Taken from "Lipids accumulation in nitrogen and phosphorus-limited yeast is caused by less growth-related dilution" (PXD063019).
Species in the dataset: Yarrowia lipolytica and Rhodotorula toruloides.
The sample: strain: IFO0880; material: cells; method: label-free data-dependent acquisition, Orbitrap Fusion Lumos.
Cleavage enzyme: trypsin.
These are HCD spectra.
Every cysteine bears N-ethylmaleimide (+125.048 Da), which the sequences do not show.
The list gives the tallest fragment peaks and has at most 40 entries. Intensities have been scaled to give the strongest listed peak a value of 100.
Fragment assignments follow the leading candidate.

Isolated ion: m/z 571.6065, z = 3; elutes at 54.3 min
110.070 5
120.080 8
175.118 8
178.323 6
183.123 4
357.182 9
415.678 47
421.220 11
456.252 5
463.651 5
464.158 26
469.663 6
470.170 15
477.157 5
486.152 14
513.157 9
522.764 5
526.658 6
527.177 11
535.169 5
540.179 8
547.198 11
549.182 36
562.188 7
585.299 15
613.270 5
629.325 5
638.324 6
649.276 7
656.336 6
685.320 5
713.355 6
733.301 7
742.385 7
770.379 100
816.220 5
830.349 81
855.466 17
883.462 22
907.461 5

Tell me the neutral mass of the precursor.
It comes to 1711.798 Da, via (m/z − 1.00728) × 3.

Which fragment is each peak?
547.20 y3+; 733.30 y5+; 830.35 y6+; 415.68 y6++; 456.25 b4+; 585.30 b5+; 656.34 b6+; 713.36 b7+; 357.18 b7++; 770.38 b8+; 883.46 b9+; 638.32 b6-H2O+; 742.39 a8+; 855.47 a9+; 421.22 int(PSVH); 649.28 int(PSVHC); 110.07 immonium H

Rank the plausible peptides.
RAVEEAGGLPSVHCY - 0.99

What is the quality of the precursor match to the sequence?
Calculated m/z: 571.6069; error: -0.7 ppm.

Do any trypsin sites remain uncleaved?
Missed sites: 1, after R1.

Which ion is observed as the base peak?
At m/z 770.379 the ion is b8+, which denotes the first 8 residues (RAVEEAGG), charge 1+.